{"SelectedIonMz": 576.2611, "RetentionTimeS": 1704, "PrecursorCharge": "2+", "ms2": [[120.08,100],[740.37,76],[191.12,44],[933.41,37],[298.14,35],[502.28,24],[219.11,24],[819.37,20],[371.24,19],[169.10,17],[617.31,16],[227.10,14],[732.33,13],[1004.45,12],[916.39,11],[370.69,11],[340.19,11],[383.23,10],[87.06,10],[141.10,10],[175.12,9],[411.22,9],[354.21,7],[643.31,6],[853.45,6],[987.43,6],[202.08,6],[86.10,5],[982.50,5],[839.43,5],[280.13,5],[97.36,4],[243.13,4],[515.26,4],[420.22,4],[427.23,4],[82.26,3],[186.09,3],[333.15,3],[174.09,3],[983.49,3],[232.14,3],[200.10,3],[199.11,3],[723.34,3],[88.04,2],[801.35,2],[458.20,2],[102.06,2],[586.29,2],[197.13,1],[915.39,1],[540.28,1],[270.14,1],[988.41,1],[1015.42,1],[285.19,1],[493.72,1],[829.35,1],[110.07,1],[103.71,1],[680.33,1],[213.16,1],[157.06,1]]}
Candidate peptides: {"FANSDDMPVR": "99%"}
Elemental formula: C48H74N14O17S; Calculated monoisotopic mass: 1150.5077 Da; Backbone bonds with an ion: 8 of 9; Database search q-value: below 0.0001; From protein: Inosine-5'-monophosphate dehydrogenase (guaB, A1AZL0); Measured neutral mass: 1150.508 Da; Residues whose order the peaks leave open: P8-V9
Assignments:
120.08: imm F
191.12: a2
933.41: y8
502.28: y4
219.11: b2
819.37: y7
371.24: y3
617.31: y5
732.33: y6
1004.45: y9
916.39: y8-NH3
87.06: imm N
175.12: y1
354.21: y3-NH3
202.08: internal NS
186.09: internal AN
333.15: b3
174.09: internal NS-CO
88.04: imm D
801.35: y7-H2O
458.20: y8-H2O^2
197.13: internal PV
915.39: y8-H2O
493.72: y9-H2O^2
Probable co-eluting peptide: APELPGAGPEGR (2+, m/z 575.80): b2 169.10, y2 232.14, b3 298.14, b4 411.22, y5 515.26, y6 586.29, y7 643.31, y8 740.37, y9 853.45, y10 982.50

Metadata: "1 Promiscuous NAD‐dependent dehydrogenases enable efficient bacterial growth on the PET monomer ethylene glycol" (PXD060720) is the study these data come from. Species of origin: Paracoccus denitrificans SD1. The sample: material: cells. Digest: trypsin. Which instrument and fragmentation? Orbitrap Exploris 480 and HCD.